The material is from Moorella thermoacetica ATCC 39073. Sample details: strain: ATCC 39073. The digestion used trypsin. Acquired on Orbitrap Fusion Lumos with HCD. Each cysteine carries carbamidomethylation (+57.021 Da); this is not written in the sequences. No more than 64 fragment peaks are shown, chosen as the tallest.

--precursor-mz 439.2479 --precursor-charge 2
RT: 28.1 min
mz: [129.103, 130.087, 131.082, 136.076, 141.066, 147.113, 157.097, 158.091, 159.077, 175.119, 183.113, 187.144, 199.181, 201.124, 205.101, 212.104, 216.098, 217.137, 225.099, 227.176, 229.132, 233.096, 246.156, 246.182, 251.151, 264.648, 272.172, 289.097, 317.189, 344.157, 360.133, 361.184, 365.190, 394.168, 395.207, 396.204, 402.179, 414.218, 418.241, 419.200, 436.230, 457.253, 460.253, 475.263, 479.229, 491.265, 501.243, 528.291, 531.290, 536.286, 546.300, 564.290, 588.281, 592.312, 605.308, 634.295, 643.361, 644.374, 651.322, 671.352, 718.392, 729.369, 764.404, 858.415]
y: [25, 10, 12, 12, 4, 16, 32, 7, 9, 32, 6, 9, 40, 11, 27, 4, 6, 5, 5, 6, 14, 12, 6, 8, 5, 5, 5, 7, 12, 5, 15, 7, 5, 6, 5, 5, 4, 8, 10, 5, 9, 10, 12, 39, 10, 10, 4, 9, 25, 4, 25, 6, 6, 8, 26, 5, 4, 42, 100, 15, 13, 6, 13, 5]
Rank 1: LISQFNR
ID confidence: 0.98
Calculated monoisotopic mass: 876.4818 Da; Precursor error: -0.6 ppm; Matched intensity: 27%; Bond coverage: 5 of 6; Order not shown by the fragments: F5-N6
Marked peaks: 651.322 y5; 199.181 a2; 175.119 y1; 764.404 y6; 436.230 y3; 158.091 y1-17; 564.290 y4; 227.176 b2; 419.200 y3-17; 634.295 y5-17
Likely interfering peptide: YLHSLGVAGTAAR (3+, m/z 439.24): 246.156 y2; 414.218 b3; 418.241 y4; 475.263 y5; 501.243 b4; 546.300 y6; 671.352 b6